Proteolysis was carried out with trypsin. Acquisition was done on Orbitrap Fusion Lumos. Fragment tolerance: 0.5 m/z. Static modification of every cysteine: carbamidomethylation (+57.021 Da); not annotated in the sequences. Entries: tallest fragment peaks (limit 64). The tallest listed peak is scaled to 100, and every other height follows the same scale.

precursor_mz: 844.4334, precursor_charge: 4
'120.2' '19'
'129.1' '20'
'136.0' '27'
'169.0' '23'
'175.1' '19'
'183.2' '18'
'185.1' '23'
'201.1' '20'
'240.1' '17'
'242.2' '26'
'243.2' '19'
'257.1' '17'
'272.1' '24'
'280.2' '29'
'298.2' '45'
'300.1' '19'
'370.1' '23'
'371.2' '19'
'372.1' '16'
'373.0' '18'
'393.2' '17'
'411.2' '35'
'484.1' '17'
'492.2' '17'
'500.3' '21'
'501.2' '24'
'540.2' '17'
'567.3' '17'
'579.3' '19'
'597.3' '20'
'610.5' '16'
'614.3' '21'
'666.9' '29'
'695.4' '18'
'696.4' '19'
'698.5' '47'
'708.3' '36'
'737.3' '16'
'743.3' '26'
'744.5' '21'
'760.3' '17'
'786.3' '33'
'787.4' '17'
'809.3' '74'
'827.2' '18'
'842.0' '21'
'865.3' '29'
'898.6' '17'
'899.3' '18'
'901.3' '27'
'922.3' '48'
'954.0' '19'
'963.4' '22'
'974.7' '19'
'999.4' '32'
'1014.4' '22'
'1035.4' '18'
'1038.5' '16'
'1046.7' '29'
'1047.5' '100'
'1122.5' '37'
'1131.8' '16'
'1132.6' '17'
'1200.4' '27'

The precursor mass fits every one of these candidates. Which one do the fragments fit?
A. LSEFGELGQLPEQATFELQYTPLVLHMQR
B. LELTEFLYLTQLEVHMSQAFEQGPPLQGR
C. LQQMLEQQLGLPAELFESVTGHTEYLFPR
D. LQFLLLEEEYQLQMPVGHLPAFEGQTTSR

Answer C: LQQMLEQQLGLPAELFESVTGHTEYLFPR.

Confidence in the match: 0.99
Identified fragments:
175.1 y1
272.1 y2
695.4 y5
842.0 y14 2+
898.6 y15 2+
963.4 y16 2+
698.5 y18 3+
242.2 b2
370.1 b3
501.2 b4
614.3 b5
743.3 b6
999.4 b8
484.1 b4-NH3
597.3 b5-NH3
120.2 imm. F
136.0 imm. Y